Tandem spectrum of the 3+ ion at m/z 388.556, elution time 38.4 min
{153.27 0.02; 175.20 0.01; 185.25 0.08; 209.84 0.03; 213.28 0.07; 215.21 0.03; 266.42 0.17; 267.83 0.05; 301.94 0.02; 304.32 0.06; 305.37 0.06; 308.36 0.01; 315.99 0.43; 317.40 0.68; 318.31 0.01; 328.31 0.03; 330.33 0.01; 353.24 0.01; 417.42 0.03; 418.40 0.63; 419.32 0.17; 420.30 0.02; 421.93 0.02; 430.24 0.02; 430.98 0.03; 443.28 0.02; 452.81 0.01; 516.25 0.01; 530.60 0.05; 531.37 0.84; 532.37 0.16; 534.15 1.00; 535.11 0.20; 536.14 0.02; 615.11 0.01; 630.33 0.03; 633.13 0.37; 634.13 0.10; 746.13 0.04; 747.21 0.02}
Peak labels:
304.32 y2
534.15 y4
267.83 y4(2+)
633.13 y5
317.40 y5(2+)
418.40 b1
531.37 b2
266.42 b2(2+)
630.33 b3
315.99 b3(2+)
430.98 b5(2+)
532.37 b2 iso1
535.11 y4 iso1
634.13 y5 iso1
Top hit: [iTRAQ8plex]-LLVDDER - 0.99
Formula: C43[13C]7H86N13[15N]O17
Explained intensity: 85%
Protein: Alpha-mannosidase (Man2b1, F7FG85)
Protein positions: 828-834
Observed mass: 1162.646 Da
Residues whose order the peaks leave open: E6-R7

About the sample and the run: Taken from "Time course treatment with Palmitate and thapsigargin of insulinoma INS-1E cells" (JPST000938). Sampled organism(s): Rattus rattus. Sample conditions: material: INS-1E insulinoma cells; strain: INS-1E. The protein sample was treated with trypsin for digestion. The measurements used LTQ Orbitrap Velos as the mass spectrometer and CID for fragmentation. Fragment tolerance: 0.5 m/z.